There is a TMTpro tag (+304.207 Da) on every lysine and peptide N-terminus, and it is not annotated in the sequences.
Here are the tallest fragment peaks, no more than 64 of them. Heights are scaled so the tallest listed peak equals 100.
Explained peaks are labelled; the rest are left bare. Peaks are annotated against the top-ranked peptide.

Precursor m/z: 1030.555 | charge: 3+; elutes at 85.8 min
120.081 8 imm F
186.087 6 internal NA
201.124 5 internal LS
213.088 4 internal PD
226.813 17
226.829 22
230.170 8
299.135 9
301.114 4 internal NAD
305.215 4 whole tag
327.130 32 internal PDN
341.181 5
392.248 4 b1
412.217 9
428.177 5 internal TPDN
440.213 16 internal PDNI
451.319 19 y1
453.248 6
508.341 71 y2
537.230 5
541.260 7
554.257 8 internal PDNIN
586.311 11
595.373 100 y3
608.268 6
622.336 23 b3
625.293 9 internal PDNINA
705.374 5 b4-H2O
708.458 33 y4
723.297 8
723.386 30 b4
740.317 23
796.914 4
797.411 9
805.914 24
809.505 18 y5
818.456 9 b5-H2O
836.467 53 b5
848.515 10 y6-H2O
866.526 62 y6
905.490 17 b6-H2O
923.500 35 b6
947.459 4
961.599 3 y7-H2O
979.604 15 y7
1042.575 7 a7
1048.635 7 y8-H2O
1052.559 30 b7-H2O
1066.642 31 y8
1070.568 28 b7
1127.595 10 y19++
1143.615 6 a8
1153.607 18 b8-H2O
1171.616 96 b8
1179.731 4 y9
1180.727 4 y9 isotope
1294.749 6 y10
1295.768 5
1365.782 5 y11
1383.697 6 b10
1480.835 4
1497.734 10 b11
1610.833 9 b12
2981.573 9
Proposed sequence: STETLSFTPDNINADISLGTLSGK
Probability correct: 99%
Mods: only the fixed ones
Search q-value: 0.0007
Measured neutral mass: 3088.643 Da

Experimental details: Cleaved with trypsin. The data come from Orbitrap Fusion Lumos.